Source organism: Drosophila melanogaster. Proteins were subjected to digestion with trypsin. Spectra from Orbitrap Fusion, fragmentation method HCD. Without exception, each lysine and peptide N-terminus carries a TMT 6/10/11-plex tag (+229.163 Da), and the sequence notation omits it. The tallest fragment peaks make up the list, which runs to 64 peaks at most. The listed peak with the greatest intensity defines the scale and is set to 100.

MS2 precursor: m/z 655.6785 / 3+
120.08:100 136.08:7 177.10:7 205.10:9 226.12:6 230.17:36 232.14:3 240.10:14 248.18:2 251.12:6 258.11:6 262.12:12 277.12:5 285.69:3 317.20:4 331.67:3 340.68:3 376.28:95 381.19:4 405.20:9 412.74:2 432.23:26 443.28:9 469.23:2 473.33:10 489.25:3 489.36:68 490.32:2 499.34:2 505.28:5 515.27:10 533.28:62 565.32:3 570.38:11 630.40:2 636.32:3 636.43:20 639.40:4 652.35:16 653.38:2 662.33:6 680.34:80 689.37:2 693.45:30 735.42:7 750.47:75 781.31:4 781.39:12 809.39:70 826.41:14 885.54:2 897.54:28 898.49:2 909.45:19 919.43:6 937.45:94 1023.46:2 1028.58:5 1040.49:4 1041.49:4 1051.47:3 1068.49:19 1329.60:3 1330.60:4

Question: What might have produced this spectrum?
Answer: SDTFEQMFGGFLK (confident, 99%)

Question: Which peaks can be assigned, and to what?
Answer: 120.08 = imm(F) | 376.28 = y1 | 937.45 = b6 | 680.34 = b4 | 750.47 = y5 | 809.39 = b5 | 489.36 = y2 | 533.28 = b3 | 230.17 = tag ion | 693.45 = y4 | 897.54 = y6 | 432.23 = b2 | 636.43 = y3 | 909.45 = a6 | 1068.49 = b7 | 652.35 = a4 | 240.10 = internal EQ-H2O | 781.39 = a5 | 262.12 = internal FGG | 515.27 = b3-H2O | 205.10 = internal FG | 177.10 = internal FG-CO | 662.33 = b4-H2O | 258.11 = internal EQ | 919.43 = b6-H2O | 277.12 = internal FE | 1028.58 = y7 | 505.28 = a3 | 317.20 = b1 | 1041.49 = a7 M+1 | 1040.49 = a7 | 1330.60 = b10 M+1 | 1329.60 = b10

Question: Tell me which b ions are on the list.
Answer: b1, b2, b3, b4, b5, b6, b7 and b10.